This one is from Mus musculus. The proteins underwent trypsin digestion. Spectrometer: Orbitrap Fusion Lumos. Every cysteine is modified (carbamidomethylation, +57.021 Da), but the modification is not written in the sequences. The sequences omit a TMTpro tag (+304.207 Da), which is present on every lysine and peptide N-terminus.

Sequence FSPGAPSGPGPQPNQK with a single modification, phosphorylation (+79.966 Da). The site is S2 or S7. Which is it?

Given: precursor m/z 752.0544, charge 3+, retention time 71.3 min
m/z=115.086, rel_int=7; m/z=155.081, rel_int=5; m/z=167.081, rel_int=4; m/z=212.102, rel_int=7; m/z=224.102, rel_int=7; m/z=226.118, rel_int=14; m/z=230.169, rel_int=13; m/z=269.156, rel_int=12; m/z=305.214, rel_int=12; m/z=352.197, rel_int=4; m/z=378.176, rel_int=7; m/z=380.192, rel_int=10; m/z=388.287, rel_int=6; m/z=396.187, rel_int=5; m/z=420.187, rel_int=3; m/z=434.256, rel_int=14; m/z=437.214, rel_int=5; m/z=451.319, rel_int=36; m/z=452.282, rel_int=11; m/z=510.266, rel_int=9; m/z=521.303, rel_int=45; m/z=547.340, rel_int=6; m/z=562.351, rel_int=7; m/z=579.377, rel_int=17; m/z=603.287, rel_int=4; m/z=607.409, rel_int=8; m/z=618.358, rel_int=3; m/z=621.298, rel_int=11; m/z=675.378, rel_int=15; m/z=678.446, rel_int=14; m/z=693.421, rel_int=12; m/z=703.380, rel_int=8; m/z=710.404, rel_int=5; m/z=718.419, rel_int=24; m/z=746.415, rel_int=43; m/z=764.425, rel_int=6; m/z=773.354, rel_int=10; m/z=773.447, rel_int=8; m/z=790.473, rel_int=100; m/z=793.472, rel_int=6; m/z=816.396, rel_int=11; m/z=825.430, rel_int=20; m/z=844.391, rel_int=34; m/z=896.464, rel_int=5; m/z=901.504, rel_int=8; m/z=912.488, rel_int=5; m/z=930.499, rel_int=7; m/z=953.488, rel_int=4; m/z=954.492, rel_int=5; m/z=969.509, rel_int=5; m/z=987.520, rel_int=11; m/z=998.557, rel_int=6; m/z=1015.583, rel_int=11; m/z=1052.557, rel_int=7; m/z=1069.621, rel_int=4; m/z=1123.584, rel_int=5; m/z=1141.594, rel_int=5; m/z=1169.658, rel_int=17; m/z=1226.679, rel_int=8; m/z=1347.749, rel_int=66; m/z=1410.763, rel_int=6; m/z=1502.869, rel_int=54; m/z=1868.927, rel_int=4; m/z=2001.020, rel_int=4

The signal assigned to b4 at 773.354, b5 at 844.391 and y11 at 1410.763 is compatible with S2 and not with S7. Site assignment: S2 (FS[+79.9663]PGAPSGPGPQPNQK).

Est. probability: 0.99
Matched peaks: 155.081 [internal PG], 212.102 [internal PN], 226.118 [internal PQ], 305.214 [intact tag], 380.192 [internal PGPQ], 396.187 [internal PSGPG], 437.214 [internal PQPN], 451.319 [y1], 452.282 [b1], 521.303 [b2-H3PO4], 562.351 [y2-NH3], 579.377 [y2], 618.358 [b3-H3PO4], 675.378 [b4-H3PO4], 693.421 [y3], 746.415 [b5-H3PO4], 773.354 [b4], 773.447 [y4-NH3], 790.473 [y4], 816.396 [a5], 844.391 [b5], 901.504 [y5-NH3], 930.499 [b7-H3PO4], 987.520 [b8-H3PO4], 998.557 [y6-NH3], 1015.583 [y6], 1141.594 [b10-H3PO4], 1169.658 [y8], 1226.679 [y9], 1410.763 [y11]